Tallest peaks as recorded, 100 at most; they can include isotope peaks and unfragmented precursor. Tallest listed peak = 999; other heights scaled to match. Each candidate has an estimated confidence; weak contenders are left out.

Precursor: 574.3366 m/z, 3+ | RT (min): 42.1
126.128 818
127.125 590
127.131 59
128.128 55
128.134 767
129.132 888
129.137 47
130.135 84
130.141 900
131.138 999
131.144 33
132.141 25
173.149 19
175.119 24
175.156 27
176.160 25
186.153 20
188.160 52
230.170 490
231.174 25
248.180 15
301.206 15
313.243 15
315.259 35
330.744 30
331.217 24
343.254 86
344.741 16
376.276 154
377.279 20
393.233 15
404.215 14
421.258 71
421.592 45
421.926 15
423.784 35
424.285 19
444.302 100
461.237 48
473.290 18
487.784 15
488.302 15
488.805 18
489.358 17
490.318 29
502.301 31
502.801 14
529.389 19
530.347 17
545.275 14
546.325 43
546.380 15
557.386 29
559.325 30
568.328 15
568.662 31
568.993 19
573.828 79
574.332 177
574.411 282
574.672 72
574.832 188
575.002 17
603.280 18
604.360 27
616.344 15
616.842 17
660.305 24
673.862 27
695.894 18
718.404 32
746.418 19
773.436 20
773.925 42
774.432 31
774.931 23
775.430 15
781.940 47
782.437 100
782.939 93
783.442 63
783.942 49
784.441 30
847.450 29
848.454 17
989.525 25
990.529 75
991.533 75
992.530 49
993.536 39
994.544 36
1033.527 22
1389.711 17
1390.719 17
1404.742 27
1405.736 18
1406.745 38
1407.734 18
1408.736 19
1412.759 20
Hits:
1) (+229.16)-TK(+229.16)WENNNK(+229.16): very strong, 99%
Chemical formula: C68[13C]12H128N17[15N]3O21 | Mass error: +0.2 ppm | Bonds covered: 7 of 7 | Protein match: Gamma-taxilin (TXLNG, Q9NUQ3) | Residues: 401-408
Annotation: reporter ion (126.128) | reporter ion (127.125) | reporter ion (127.131) | reporter ion (128.128) | reporter ion (128.134) | reporter ion (129.132) | reporter ion (129.137) | reporter ion (130.135) | reporter ion (130.141) | reporter ion (131.138) | reporter ion (131.144) | reporter ion M+1 (132.141) | cleaved tag (230.170) | cleaved tag M+1 (231.174) | b1 (331.217) | b2(2+) (344.741) | y1 (376.276) | y1 M+1 (377.279) | y2-17 (473.290) | y2 (490.318) | b4(2+) (502.301) | b4(2+) M+1 (502.801) | b5(2+) (559.325) | parent-18(3+) (568.328) | parent-17(3+) (568.662) | parent-17(3+) M+1 (568.993) | parent(3+) (574.332) | parent(3+) M+1 (574.672) | parent(3+) M+2 (575.002) | y3 (604.360) | b6(2+) (616.344) | b6(2+) M+1 (616.842) | y7(2+) (695.894) | y4 (718.404) | y5 (847.450) | y5 M+1 (848.454) | y6 (1033.527)

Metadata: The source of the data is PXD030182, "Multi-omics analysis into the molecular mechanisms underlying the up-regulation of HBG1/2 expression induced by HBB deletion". Sample origin: Homo sapiens. The sample: strain: HUDEP2; material: cells; mixed conditions: wild type and HBB knockout. Digestion enzyme: trypsin. These are HCD spectra acquired on LTQ Orbitrap.